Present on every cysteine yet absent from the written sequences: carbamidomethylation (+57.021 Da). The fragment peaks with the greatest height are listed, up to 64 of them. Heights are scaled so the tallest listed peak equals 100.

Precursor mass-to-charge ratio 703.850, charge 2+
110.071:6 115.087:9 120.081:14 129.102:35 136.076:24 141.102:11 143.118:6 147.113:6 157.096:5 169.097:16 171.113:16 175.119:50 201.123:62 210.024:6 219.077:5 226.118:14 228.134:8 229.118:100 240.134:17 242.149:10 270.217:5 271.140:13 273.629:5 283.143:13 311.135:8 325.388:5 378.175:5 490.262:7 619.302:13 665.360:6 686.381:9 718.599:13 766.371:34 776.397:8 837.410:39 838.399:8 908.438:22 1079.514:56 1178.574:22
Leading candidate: VEVGNAAFESLDR - almost certain
Modifications: none
Matched intensity: 67%
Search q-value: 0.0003
Species: Brachypodium distachyon
Ion assignments:
110.071 6 unassigned
115.087 9 unassigned
120.081 14 Imm-F
129.102 35 int(VG-CO)
136.076 24 unassigned
141.102 11 unassigned
143.118 6 unassigned
147.113 6 unassigned
157.096 5 int(VG)
169.097 16 unassigned
171.113 16 unassigned
175.119 50 y1
201.123 62 a2
210.024 6 unassigned
219.077 5 unassigned
226.118 14 unassigned
228.134 8 unassigned
229.118 100 b2
240.134 17 unassigned
242.149 10 unassigned
270.217 5 unassigned
271.140 13 int(VGN)
273.629 5 unassigned
283.143 13 unassigned
311.135 8 unassigned
325.388 5 unassigned
378.175 5 unassigned
490.262 7 y4
619.302 13 y5
665.360 6 unassigned
686.381 9 unassigned
718.599 13 unassigned
766.371 34 y6
776.397 8 unassigned
837.410 39 y7
838.399 8 unassigned
908.438 22 y8
1079.514 56 y10
1178.574 22 y11

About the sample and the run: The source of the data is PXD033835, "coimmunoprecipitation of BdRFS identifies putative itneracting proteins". The specimen is from Brachypodium distachyon. The sample: material: leaf; health: healthy; extract: co-immunoprecipitation eluate, in-gel trypsin digest. Proteins were cut into peptides with trypsin. The mass spectrometer used for acquisition was Q Exactive HF. These are deconvoluted peaks, so an ion of higher charge, the precursor included, can appear at its 1+ m/z.